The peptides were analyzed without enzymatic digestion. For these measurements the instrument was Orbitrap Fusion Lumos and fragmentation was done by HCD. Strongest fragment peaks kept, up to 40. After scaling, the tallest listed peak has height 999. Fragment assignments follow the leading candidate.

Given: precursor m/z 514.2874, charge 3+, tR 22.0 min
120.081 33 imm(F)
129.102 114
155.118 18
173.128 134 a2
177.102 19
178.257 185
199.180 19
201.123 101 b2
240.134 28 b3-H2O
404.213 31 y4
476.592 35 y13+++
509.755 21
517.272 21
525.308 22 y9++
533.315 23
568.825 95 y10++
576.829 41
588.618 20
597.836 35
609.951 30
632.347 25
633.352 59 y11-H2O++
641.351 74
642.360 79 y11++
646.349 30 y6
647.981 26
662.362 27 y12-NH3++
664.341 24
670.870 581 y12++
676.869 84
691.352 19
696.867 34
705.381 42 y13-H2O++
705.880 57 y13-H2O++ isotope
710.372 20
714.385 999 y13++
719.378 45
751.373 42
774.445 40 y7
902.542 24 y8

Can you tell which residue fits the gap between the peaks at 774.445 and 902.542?
The match is lysine (K): gap 128.097, residue mass 128.095.

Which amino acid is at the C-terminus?
The residue is glycine (G).

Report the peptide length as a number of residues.
14 residues long.

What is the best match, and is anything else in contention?
#1 LSGFSFKKNKKEAG [99%]